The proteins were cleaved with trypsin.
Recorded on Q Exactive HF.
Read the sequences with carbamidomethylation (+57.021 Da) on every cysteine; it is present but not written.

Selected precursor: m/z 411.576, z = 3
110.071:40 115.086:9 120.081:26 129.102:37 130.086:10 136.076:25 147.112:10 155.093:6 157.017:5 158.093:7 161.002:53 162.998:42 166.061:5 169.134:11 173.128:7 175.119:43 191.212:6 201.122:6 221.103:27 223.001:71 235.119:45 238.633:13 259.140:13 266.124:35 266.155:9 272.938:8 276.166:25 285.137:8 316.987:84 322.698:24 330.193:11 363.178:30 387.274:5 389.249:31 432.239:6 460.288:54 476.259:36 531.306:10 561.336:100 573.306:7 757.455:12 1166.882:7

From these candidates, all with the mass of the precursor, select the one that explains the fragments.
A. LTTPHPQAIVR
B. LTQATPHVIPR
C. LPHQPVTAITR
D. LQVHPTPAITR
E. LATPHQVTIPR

Candidate C. b and y ions matched: 2 for A, 1 for B, 9 for C, 4 for D and 1 for E.

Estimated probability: 0.99
Ions assigned: 561.336 (y5+) | 460.288 (y4+) | 175.119 (y1+) | 110.071 (H immonium) | 476.259 (b4+) | 389.249 (y3+) | 363.178 (int(PHQ)) | 276.166 (y2+) | 238.633 (b4++) | 259.140 (y2-NH3+) | 757.455 (y7+) | 330.193 (b3-H2O+) | 573.306 (b5+) | 158.093 (y1-NH3+)